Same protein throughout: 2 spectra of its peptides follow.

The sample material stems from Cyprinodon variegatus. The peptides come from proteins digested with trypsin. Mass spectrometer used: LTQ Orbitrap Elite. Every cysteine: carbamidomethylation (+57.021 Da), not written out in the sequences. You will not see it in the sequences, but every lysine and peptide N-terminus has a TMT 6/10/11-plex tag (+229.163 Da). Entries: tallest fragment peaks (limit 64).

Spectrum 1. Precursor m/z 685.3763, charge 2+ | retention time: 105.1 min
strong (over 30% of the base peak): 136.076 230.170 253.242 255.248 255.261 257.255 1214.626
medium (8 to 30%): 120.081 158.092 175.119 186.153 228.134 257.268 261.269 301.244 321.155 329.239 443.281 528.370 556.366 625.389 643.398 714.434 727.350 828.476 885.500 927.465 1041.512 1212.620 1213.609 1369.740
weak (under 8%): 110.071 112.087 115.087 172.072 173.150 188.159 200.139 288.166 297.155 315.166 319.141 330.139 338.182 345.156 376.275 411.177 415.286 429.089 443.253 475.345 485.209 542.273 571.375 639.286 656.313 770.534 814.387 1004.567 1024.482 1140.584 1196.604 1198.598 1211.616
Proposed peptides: {"VNLSANGFYR": 0.99}
Matched peaks: {"175.119": "y1", "338.182": "y2", "542.273": "y4", "656.313": "y5", "727.350": "y6", "814.387": "y7", "927.465": "y8", "1041.512": "y9", "329.239": "b1", "443.281": "b2", "556.366": "b3", "643.398": "b4", "714.434": "b5", "828.476": "b6", "885.500": "b7", "158.092": "y1-NH3", "321.155": "y2-NH3", "639.286": "y5-NH3", "1024.482": "y9-NH3", "625.389": "b4-H2O", "301.244": "a1", "415.286": "a2", "528.370": "a3", "1369.740": "parent", "297.155": "internal-NLS-H2O", "315.166": "internal-NLS", "319.141": "internal-NGF", "330.139": "internal-SANG", "112.087": "immonium R-NH3", "120.081": "immonium F", "136.076": "immonium Y", "230.170": "whole tag"}

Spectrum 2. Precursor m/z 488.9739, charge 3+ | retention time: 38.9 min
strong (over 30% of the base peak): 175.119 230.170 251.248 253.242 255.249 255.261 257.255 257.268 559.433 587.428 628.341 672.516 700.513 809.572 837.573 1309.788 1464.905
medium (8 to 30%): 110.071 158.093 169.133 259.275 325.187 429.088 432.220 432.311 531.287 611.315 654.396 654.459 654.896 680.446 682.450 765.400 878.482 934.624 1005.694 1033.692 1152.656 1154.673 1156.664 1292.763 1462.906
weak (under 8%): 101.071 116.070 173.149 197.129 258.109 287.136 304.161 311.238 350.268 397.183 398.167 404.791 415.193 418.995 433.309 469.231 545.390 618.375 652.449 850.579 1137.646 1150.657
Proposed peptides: {"KLHPVQER": 0.99}
Matched peaks: {"175.119": "y1", "304.161": "y2", "432.220": "y3", "531.287": "y4", "628.341": "y5", "765.400": "y6", "878.482": "y7", "587.428": "b1", "700.513": "b2", "837.573": "b3", "934.624": "b4", "1033.692": "b5", "158.093": "y1-NH3", "287.136": "y2-NH3", "415.193": "y3-NH3", "611.315": "y5-NH3", "559.433": "a1", "672.516": "a2", "809.572": "a3", "1005.694": "a5", "1464.905": "parent", "169.133": "internal-PV-CO", "197.129": "internal-PV", "258.109": "internal-QE", "325.187": "internal-PVQ", "101.071": "immonium Q", "110.071": "immonium H", "230.170": "whole tag"}

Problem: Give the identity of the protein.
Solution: Xanthine dehydrogenase/oxidase (A0A3Q2CXN6).

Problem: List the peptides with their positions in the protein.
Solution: KLHPVQER (108-115), VNLSANGFYR (1142-1151).

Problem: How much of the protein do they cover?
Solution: 18/1346 residues (1%).